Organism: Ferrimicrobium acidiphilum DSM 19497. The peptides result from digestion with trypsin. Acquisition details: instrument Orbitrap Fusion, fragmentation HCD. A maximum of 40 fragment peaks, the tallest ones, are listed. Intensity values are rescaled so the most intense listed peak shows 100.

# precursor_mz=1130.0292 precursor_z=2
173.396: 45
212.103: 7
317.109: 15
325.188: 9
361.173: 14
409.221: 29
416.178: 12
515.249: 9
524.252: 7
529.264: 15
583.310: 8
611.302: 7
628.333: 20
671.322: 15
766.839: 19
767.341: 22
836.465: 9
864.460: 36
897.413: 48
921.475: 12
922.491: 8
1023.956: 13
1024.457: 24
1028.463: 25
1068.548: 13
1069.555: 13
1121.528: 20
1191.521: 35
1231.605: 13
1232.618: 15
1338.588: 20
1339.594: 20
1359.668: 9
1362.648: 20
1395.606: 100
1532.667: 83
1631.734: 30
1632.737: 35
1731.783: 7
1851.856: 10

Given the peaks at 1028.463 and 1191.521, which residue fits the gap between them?
For a gap of 163.058, the match is tyrosine (Y), with residue mass 163.063.

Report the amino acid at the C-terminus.
Arginine, i.e. R.

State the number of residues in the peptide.
Residue count: 19.

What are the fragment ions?
409.221,y3
524.252,y4
671.322,y5
897.413,y7
1028.463,y8
1191.521,y9
1338.588,y10
1395.606,y11
1532.667,y12
766.839,y12++
1631.734,y13
1023.956,y17++
529.264,b5
628.333,b6
864.460,b8
921.475,b9
1068.548,b10
1231.605,b11
1362.648,b12
611.302,b6-NH3
836.465,a8
1121.528,precursor-NH3++
317.109,internal-SND
416.178,internal-VSND
767.341,y12++ iso1
1024.457,y17++ iso1
1069.555,b10 iso1
1232.618,b11 iso1
1339.594,y10 iso1
1632.737,y13 iso1

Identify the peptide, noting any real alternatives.
LVSNDVVHGFYMPEFDFSR
Match probability: 0.99

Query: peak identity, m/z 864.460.
The m/z 864.460 peak is b8, meaning the first 8 residues (LVSNDVVH), charge 1+.

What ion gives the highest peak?
The peak at m/z 1395.606 is the ion y11, which here means the last 11 residues (GFYMPEFDFSR), charge 1+.